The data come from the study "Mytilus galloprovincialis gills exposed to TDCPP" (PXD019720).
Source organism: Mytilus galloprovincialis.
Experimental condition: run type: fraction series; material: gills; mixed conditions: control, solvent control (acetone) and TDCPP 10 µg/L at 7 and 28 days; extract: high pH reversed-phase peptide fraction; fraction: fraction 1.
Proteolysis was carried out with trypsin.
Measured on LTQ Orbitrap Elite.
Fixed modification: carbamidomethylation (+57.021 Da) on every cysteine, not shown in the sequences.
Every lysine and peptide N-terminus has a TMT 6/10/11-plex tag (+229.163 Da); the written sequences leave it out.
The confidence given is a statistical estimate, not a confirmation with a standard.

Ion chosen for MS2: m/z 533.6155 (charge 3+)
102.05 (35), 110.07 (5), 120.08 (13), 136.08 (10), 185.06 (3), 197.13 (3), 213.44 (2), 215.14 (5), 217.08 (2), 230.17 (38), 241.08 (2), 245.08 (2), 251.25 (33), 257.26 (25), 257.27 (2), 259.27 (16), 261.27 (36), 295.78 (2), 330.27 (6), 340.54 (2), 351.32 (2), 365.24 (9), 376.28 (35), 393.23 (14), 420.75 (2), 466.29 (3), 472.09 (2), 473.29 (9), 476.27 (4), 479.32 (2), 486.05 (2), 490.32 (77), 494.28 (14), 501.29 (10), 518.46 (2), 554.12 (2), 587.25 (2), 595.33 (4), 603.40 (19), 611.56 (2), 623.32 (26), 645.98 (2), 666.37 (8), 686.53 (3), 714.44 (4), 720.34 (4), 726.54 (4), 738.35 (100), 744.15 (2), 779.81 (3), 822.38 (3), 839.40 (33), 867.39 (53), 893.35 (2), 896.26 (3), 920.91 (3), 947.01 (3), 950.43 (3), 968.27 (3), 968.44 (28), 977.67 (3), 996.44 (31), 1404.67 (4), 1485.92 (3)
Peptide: YTEDEELNK [firm]
Chemical formula: C64[13C]8H113N13[15N]2O25 | Theoretical neutral mass: 1597.8241 Da | Error: +0.3 ppm | Backbone bonds with an ion: 8 of 8 | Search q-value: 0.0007 | Order not shown by the fragments: none
Marked peaks:
Imm-E 102.05
Imm-Y 136.08
int ED-CO 217.08
whole tag 230.17
int ED 245.08
a1+ 365.24
y1+ 376.28
b1+ 393.23
a2+ 466.29
y2-NH3+ 473.29
b2-H2O+ 476.27
y2+ 490.32
b2+ 494.28
a3+ 595.33
y3+ 603.40
b3+ 623.32
y4-H2O+ 714.44
b4-H2O+ 720.34
b4+ 738.35
a5+ 839.40
b5+ 867.39
a6+ 968.44
b6+ 996.44